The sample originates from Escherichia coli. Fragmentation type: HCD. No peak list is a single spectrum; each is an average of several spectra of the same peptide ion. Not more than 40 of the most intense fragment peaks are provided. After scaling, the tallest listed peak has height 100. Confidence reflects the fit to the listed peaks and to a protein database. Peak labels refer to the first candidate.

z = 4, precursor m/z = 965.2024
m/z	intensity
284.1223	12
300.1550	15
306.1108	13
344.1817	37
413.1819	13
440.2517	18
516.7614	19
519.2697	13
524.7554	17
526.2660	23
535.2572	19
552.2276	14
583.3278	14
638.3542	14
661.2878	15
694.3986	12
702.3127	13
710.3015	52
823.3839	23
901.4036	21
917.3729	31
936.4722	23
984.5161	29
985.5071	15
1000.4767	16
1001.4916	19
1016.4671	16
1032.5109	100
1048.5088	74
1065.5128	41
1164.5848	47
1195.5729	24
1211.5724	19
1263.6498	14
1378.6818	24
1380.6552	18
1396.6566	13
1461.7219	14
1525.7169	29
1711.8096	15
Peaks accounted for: 519.27 y5 | 1032.51 y10 | 516.76 y10^2 | 1195.57 y11 | 1380.66 y13 | 300.16 b3 | 661.29 b6 | 1016.47 b10
Putative IDs:
* AEVM(+15.99)DVANAVLDGTDAVM(+15.99)LSAETAAGQYPSETVAAMAR - long shot
* AEVM(+15.99)DVANAVLDGTDAVMLSAETAAGQYPSETVAAM(+15.99)AR - long shot
* AEVMDVANAVLDGTDAVM(+15.99)LSAETAAGQYPSETVAAM(+15.99)AR - long shot
These differ only in where the modification sits.